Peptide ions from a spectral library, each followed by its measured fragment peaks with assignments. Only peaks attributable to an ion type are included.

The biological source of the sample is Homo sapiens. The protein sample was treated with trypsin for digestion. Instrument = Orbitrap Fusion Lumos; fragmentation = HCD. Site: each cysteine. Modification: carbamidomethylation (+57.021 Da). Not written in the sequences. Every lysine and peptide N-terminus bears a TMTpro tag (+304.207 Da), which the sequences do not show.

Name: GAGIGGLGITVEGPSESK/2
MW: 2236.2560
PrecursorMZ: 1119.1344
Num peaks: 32
305.215 18 whole tag
362.236 21 b1
433.274 25 b2
451.321 37 y1
490.295 34 b3
538.353 43 y2
575.385 19 a4
603.379 62 b4
660.400 18 b5
667.396 12 y3
717.422 31 b6
802.511 15 a7
830.506 45 b7
851.480 43 y5
887.527 47 b8
908.501 100 y6
972.615 13 a9
1000.611 66 b9
1019.533 14 y7-H2O
1037.543 63 y7
1083.647 12 b10-H2O
1101.658 33 b10
1110.131 24 prec-H2O^2
1136.611 33 y8
1182.718 18 b11-H2O
1200.726 24 b11
1237.660 56 y9
1329.768 54 b12
1386.792 19 b13
1407.765 38 y11
1634.890 31 y14
1699.912 11 b16
Certainty: confident, 99%